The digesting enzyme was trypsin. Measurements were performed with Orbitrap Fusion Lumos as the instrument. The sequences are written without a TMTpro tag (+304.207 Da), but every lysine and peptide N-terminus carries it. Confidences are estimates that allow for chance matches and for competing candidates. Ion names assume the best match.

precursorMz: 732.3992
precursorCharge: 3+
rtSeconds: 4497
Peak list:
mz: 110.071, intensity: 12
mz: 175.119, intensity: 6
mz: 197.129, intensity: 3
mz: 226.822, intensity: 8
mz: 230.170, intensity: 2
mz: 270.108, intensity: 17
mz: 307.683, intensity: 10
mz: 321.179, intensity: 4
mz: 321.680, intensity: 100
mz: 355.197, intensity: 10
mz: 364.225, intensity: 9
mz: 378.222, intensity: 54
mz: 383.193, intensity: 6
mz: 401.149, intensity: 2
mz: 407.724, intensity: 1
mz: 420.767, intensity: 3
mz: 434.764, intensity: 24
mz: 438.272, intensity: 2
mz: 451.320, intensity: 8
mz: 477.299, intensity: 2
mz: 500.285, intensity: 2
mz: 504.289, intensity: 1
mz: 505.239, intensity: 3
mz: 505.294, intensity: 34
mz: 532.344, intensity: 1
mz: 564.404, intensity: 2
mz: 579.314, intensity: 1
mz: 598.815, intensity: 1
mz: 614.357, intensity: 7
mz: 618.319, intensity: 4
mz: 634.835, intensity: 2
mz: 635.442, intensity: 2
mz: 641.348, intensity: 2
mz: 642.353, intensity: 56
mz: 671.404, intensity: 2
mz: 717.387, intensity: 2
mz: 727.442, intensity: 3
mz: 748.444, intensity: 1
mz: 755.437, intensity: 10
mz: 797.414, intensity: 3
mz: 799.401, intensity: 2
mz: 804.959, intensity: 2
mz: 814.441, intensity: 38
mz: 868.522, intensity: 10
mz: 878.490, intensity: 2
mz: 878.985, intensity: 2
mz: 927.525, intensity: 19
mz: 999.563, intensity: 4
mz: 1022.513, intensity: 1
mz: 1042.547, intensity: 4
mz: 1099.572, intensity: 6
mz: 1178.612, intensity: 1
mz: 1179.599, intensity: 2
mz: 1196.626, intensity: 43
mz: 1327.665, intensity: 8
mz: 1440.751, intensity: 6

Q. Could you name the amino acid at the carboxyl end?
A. Arginine (R)

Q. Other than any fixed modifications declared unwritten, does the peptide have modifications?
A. The answer is no.

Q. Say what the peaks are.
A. y(1) 175.119, y(4) 505.239, y(5) 618.319, y(6) 717.387, y(7) 814.441, y(7) 2+ 407.724, y(8) 927.525, y(9) 1042.547, y(10) 1099.572, y(11) 1196.626, y(11) 2+ 598.815, y(12) 1327.665, y(13) 1440.751, b(2) 505.294, b(3) 642.353, b(3) 2+ 321.680, b(4) 755.437, b(4) 2+ 378.222, b(5) 868.522, b(5) 2+ 434.764, b(6) 999.563, b(6) 2+ 500.285, b(9) 2+ 634.835, y(7)-NH3 797.414, y(11)-H2O 1178.612, y(11)-NH3 1179.599, a(2) 477.299, a(3) 614.357, a(4) 727.442, internal PV 197.129, internal PGD 270.108, internal PGDI 383.193, internal MPGD 401.149, internal PVIQ 438.272, internal PGDIPV 579.314, H immonium 110.071

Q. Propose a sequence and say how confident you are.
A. AEHILMPGDIPVIQSDR
Conf.: 99%

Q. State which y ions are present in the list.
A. y1, y4, y5, y6, y7, y8, y9, y10, y11, y12 and y13.

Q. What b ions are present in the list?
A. b2, b3, b4, b5, b6 and b9.

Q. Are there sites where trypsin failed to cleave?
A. There are none.